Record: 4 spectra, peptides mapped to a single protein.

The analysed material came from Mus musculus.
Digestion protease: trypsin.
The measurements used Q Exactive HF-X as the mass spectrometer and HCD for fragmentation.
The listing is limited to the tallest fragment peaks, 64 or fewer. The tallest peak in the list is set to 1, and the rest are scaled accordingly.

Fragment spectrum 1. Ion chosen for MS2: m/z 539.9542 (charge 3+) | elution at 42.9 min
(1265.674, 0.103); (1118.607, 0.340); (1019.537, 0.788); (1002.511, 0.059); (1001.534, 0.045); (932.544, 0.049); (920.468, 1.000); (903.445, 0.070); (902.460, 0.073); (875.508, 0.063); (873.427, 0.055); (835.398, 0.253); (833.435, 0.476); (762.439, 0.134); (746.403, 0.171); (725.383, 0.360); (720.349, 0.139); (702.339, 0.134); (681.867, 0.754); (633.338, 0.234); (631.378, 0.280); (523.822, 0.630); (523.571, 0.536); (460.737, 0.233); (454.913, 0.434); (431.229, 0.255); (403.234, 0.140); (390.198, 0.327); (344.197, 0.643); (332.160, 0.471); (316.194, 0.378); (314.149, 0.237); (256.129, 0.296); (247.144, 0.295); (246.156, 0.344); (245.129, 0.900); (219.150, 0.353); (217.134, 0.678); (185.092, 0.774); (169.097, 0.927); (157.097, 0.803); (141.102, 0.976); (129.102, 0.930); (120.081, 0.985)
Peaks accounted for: 120.081 is immonium F; 129.102 is y1-18; 141.102 is a2; 157.097 is int PS-28; 169.097 is b2; 185.092 is int PS; 217.134 is int PF-28; 219.150 is int FV-28; 245.129 is int PF; 247.144 is int FV; 256.129 is b3; 314.149 is int SPF-18; 316.194 is y5^2; 332.160 is int SPF; 344.197 is int PFV; 390.198 is y3; 431.229 is int SPFV; 454.913 is y12^3; 460.737 is y8^2; 631.378 is y5; 633.338 is y11^2; 681.867 is y12^2; 725.383 is y13^2; 746.403 is y6; 833.435 is y7; 902.460 is y8-18; 903.445 is y8-17; 920.468 is y8; 1001.534 is y9-18; 1002.511 is y9-17; 1019.537 is y9; 1118.607 is y10; 1265.674 is y11
Ranking:
* APSPFVVSSDIKNEK	99%

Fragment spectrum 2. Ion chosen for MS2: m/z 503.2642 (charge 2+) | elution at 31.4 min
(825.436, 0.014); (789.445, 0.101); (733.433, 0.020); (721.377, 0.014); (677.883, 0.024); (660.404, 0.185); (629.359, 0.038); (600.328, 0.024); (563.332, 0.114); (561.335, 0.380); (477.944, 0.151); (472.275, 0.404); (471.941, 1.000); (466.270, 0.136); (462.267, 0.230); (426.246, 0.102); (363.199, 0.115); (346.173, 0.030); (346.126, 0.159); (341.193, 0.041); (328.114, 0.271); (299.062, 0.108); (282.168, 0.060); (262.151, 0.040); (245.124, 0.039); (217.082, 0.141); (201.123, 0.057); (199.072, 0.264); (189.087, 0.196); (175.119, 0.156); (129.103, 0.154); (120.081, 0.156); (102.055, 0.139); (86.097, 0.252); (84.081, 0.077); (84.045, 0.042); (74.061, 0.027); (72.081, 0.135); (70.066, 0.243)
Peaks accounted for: 72.081 is immonium V; 74.061 is immonium T; 84.045 is immonium E-18; 102.055 is immonium E; 175.119 is y1; 189.087 is a2; 199.072 is b2-18; 201.123 is int VT; 217.082 is b2; 245.124 is y2-17; 262.151 is y2; 328.114 is b3-18; 346.126 is b3; 346.173 is y3-17; 363.199 is y3; 462.267 is y4; 561.335 is y5; 660.404 is y6; 789.445 is y7
Ranking:
* DTEVVVTSR	99%

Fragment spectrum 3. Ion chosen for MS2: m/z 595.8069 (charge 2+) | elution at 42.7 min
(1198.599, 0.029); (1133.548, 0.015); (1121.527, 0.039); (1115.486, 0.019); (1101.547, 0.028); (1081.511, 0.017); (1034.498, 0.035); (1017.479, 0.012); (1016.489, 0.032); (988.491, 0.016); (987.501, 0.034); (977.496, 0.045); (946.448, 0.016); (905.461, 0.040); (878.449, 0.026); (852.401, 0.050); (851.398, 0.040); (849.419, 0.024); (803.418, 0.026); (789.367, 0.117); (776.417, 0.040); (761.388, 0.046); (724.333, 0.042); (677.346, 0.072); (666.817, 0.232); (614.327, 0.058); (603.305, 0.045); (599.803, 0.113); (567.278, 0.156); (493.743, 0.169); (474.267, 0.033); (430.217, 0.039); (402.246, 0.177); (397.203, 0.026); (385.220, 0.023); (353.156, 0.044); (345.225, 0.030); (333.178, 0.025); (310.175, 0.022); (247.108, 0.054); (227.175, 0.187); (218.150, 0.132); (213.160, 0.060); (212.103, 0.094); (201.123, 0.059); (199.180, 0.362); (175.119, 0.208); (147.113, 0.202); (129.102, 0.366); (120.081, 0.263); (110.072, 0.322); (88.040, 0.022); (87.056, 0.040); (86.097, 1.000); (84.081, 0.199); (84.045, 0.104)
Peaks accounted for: 86.097 is immonium L/I; 87.056 is immonium N; 88.040 is immonium D; 120.081 is immonium F; 175.119 is y1; 385.220 is y3-17; 402.246 is y3; 430.217 is b3; 614.327 is y5; 761.388 is y6; 789.367 is b6; 987.501 is y8-17; 1016.489 is b8
Ranking:
* WSRFPDLNR	90%

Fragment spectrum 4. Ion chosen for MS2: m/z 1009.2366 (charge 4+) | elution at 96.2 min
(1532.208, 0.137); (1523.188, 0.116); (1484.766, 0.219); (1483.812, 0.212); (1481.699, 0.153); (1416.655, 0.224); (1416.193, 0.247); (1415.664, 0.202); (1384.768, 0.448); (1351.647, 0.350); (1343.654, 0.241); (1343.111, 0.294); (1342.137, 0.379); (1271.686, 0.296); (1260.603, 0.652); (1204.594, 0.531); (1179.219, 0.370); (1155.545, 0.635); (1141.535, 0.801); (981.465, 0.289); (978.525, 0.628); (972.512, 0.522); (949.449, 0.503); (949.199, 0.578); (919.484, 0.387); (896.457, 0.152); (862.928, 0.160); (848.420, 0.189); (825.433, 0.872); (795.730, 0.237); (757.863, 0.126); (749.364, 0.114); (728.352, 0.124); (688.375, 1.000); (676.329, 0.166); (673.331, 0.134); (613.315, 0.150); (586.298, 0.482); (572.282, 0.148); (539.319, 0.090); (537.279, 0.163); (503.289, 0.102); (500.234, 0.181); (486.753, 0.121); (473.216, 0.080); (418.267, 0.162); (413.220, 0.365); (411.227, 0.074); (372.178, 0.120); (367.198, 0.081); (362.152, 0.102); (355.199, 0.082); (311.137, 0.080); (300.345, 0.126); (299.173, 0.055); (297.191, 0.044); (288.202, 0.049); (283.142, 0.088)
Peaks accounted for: 283.142 is int YF-28; 288.202 is y2; 311.137 is int YF; 372.178 is b3; 413.220 is y7^2; 486.753 is y8^2; 500.234 is b4; 503.289 is y4; 537.279 is y9^2; 613.315 is b5; 676.329 is y11^2; 688.375 is y6; 728.352 is b6; 749.364 is y12-17^2; 757.863 is y12^2; 795.730 is y19^3; 825.433 is y7; 862.928 is y14^2; 919.484 is y15^2; 972.512 is y8; 1155.545 is b18^2; 1204.594 is y10; 1260.603 is b20^2; 1342.137 is b21^2; 1351.647 is y11; 1415.664 is b22^2; 1523.188 is b24-17^2
Ranking:
* LEEQLDKYEEWADRFEDLPLYFMTFHGQQSIR	99%

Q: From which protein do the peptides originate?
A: Twinkle mtDNA helicase (Twnk, Q8CIW5).

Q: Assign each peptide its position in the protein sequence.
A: APSPFVVSSDIKNEK (80-94), DTEVVVTSR (258-266), WSRFPDLNR (393-401), LEEQLDKYEEWADRFEDLPLYFMTFHGQQSIR (465-496).

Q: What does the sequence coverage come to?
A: The sequence coverage is 65 of 685 residues, equal to 9%.